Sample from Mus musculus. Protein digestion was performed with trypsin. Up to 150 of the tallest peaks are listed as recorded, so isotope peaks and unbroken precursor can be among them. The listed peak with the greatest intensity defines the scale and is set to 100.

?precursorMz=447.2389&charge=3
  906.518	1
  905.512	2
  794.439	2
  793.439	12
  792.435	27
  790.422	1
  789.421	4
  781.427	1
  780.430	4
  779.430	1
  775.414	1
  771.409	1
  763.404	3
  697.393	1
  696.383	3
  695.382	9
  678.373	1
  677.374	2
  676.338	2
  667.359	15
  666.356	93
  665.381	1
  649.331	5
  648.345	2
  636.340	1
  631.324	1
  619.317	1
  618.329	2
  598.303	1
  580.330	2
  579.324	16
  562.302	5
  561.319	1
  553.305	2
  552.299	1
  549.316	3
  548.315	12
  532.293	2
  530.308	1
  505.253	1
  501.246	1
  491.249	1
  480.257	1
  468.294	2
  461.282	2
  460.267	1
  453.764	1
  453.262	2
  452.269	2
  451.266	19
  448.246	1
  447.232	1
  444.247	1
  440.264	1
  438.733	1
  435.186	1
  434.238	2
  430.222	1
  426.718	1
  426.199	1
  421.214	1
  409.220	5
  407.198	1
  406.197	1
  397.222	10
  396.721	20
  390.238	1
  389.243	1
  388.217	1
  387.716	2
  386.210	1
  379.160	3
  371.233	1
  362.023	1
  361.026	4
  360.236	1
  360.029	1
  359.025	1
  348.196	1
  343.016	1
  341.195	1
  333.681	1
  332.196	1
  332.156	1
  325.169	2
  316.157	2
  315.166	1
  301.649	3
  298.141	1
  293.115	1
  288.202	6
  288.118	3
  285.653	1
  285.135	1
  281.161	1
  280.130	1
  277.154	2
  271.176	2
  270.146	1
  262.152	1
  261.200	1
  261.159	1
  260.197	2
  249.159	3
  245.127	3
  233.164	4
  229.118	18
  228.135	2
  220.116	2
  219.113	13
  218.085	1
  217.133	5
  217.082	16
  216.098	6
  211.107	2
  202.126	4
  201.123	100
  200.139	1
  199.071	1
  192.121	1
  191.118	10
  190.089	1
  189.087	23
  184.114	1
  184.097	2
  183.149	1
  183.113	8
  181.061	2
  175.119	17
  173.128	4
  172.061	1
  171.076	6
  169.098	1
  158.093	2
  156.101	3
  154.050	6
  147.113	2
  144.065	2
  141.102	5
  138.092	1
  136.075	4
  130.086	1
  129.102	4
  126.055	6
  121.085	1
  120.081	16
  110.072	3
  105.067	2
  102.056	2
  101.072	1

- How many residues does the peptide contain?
  Peptide length = 12 residues.

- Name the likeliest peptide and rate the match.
  - SEAFLPFSTGKR: 0.99

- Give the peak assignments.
  y7: 792.435
a2: 189.087
y7++: 396.721
y1: 175.119
b2: 217.082
immonium F: 120.081
y5: 548.315
y7 13C: 793.439
y7++ 13C: 397.222
y6: 695.382
b3: 288.118
y6 13C: 696.383
y5 13C: 549.316
y6-H2O: 677.374
y8: 905.512
y8++: 453.262
y4: 461.282
y11-NH3++: 618.329
immonium E: 102.056
y7-H2O++: 387.716
y7 13C2: 794.439
y1-NH3: 158.093
y10-H2O++: 553.305
y8 13C: 906.518
immonium F 13C: 121.085
y8++ 13C: 453.764
b2-H2O: 199.071
y6-H2O 13C: 678.373
y7-NH3: 775.414
b2 13C: 218.085
b4: 435.186
y3: 360.236
y6 13C2: 697.393
int AFL: 332.196
a2 13C: 190.089
y6++: 348.196
y7-H2O++ 13C: 388.217
y5-H2O: 530.308

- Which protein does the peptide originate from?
  Cytochrome P450 (Cyp2b13, A6H6J2), residues 423 to 434 (not unique: other genes encoding it, 2).

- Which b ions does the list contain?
  b2, b3 and b4.